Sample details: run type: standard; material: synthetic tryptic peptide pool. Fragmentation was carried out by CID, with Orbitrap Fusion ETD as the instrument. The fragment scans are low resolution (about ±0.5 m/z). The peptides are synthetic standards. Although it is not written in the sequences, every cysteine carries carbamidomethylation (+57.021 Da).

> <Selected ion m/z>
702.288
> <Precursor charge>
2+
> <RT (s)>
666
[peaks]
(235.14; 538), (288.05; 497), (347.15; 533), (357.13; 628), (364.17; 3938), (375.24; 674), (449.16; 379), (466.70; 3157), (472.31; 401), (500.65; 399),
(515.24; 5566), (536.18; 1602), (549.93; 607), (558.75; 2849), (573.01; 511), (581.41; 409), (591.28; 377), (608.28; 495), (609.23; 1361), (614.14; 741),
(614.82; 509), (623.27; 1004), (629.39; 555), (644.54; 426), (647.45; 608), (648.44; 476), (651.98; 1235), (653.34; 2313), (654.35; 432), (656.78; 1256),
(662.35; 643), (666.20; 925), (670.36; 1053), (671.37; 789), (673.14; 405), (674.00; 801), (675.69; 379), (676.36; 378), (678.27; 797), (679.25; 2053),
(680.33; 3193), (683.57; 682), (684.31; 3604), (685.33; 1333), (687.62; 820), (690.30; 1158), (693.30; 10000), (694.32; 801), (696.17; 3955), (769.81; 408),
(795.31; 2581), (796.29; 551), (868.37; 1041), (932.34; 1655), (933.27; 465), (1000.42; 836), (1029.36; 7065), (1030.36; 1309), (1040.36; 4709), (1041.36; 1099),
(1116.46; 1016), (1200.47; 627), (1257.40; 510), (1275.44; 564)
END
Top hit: TGESPHVCGDCGK (99%)
PTMs: only the fixed ones
Molecular formula: C54H86N18O22S2
Calculated monoisotopic mass: 1402.5605 Da
Bonds covered: 11 of 12
Neutral mass: 1402.561 Da
Termini: one end was not made by the enzyme
Order not fixed by the main ion series: G9-D10
What each peak is: 288.05 [b3]; 357.13 [b4-18]; 364.17 [y3]; 375.24 [b4]; 466.70 [y8^2+]; 472.31 [b5]; 515.24 [y9^2+]; 536.18 [y5]; 558.75 [y10^2+]; 591.28 [b6-18]; 609.23 [b6]; 623.27 [y11^2+]; 651.98 [y12^2+]; 678.27 [y6-18]; 679.25 [y6-17]; 680.33 [a7]; 690.30 [b7-18]; 693.30 [prec-18^2+]; 696.17 [y6]; 795.31 [y7]; 796.29 [y7 M+1]; 868.37 [b8]; 932.34 [y8]; 933.27 [y8 M+1]; 1029.36 [y9]; 1030.36 [y9 M+1]; 1040.36 [b10]; 1041.36 [b10 M+1]; 1116.46 [y10]; 1200.47 [b11]; 1257.40 [b12]